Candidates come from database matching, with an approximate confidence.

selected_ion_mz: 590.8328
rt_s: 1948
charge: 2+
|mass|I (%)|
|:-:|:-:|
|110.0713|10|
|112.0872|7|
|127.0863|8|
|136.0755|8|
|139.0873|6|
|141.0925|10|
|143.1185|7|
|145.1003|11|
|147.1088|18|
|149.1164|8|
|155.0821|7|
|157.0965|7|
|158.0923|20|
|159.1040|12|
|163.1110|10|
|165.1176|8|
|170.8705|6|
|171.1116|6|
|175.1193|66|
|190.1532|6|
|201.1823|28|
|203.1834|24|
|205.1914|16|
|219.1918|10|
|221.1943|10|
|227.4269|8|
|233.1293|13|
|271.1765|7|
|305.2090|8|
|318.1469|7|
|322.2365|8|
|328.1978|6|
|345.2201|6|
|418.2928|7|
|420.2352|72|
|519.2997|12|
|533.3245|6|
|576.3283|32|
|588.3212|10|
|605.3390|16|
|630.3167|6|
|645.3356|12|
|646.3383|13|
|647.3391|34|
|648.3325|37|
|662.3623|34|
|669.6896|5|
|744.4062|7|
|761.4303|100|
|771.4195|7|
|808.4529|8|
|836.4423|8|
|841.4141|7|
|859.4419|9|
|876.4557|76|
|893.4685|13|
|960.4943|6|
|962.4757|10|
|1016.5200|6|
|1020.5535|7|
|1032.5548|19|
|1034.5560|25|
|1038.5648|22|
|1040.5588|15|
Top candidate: (+304.21)-DVGPYGIR (high)
Molecular formula: C46[13C]7H85N14[15N]O15 | Monoisotopic mass: 1179.6555 Da | Precursor error: -3.7 ppm | Share of listed intensity explained: 47% | Bonds covered: 6 of 7 | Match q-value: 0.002 | Precursor neutral mass: 1179.651 Da | Stretches of unproven order: P4-Y5
Labelled peaks: 112.09: imm(R-NH3), 127.09: GP-CO internal, 136.08: imm(Y), 143.12: GI-CO internal, 155.08: GP internal, 157.10: VG internal, 158.09: y1-NH3, 171.11: GI internal, 175.12: y1, 271.18: y2-NH3, 318.15: GPY internal, 328.20: y3-NH3, 345.22: y3, 420.24: b1, 519.30: b2, 576.33: b3, 588.32: y5-NH3, 605.34: y5, 645.34: y6-NH3, 662.36: y6, 744.41: y7-NH3, 761.43: y7, 808.45: a5, 836.44: b5, 893.47: b6

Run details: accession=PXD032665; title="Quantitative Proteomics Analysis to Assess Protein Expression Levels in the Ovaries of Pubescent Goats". The sample is from Capra hircus. The digestion used trypsin. Spectrometer: Q Exactive HF.